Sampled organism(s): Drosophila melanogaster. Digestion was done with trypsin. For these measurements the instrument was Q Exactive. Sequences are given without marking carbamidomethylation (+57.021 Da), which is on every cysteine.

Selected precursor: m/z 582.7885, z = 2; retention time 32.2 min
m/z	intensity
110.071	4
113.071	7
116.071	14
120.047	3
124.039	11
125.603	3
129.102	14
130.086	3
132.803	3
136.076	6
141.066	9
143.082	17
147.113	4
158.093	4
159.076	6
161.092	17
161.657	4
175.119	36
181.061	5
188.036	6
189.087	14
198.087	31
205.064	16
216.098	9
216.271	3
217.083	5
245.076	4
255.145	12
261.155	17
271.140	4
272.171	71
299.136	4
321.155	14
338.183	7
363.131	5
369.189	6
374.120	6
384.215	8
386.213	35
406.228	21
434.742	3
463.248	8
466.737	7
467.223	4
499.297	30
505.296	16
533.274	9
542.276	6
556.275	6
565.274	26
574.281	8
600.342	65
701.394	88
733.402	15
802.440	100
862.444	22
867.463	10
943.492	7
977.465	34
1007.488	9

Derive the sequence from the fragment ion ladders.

The precursor at m/z 582.7885, charge 2+, has a neutral mass of 1163.562 Da.

Here is the y series, read from the C-terminus and starting from water plus a proton (19.018):
y1 175.119: +156.101 = R
y2 272.171: +97.052 = P
y3 386.213: +114.042 = N
y4 499.297: +113.084 = L/I
y5 600.342: +101.045 = T
y6 701.394: +101.052 = T
y7 802.440: +101.046 = T
Subtract the last y ion from the whole peptide (MH+): 362.13 = a gap that this step does not resolve

b ions, from the N-terminus, starting at a proton (1.007):
b2 159.076: +158.069 = possibly A + S, or G + T
b3 216.098: +57.022 = G
b4 363.131: +147.033 = M(+15.99)

These singly charged ions give only part of the sequence: [gap 158.069]GM[+15.9949]TTTLNPR. Mass does not tell L from I, so L stands for either.

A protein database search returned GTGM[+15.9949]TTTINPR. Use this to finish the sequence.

158.069: GT, 158.069 by calculation
The whole peptide comes to 1163.560 Da, against 1163.562 measured.

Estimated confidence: very high, 99%
Ion assignments: 141.066 -> b2-H2O; 158.093 -> y1-NH3; 159.076 -> b2; 175.119 -> y1; 198.087 -> b3-H2O; 205.064 -> internal GM[+15.9949]; 216.098 -> b3; 255.145 -> y2-NH3; 272.171 -> y2; 299.136 -> b4-CH4SO; 363.131 -> b4; 369.189 -> y3-NH3; 386.213 -> y3; 499.297 -> y4; 600.342 -> y5; 701.394 -> y6; 802.440 -> y7